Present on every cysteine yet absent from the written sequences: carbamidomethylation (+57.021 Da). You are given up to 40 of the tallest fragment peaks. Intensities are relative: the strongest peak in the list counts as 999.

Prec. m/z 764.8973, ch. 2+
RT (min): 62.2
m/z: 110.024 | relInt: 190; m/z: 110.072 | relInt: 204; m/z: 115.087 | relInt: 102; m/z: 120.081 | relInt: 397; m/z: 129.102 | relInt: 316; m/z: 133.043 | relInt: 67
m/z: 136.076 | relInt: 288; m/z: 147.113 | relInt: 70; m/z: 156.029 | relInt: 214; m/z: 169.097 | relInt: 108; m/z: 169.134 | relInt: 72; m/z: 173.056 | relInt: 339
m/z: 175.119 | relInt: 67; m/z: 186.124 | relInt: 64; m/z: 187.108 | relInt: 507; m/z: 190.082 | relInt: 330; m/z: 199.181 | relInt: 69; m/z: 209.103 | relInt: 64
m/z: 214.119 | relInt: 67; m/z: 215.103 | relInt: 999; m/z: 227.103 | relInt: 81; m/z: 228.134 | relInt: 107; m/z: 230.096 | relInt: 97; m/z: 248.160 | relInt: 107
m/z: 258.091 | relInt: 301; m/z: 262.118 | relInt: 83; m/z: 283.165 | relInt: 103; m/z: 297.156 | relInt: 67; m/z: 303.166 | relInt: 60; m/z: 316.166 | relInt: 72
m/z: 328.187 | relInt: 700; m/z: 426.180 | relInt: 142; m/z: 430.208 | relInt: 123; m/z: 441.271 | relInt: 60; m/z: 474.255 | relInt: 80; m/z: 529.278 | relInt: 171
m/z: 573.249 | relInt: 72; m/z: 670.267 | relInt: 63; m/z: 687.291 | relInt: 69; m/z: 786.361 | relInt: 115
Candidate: DVILPCPAFNVING 0.80; none of these 0.20
Explained peaks:
mz,ion
120.08,imm F
133.04,imm C(cam)
169.10,int(PA)
173.06,y2-NH3
186.12,int(NV-CO)
187.11,a2
190.08,y2
214.12,int(NV)
215.10,b2
228.13,int(IN)
230.10,int(PC-CO)
258.09,int(PC)
262.12,int(FN)
303.17,y3
316.17,int(PAF)
328.19,b3
426.18,int(PCPA)
430.21,int(PAFN)
441.27,b4
529.28,int(PAFNV)
573.25,int(PCPAF)
687.29,int(PCPAFN)

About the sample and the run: Sample details: organism: Vibrio anguillarum. Protease used: trypsin. Instrument: Q Exactive, HCD.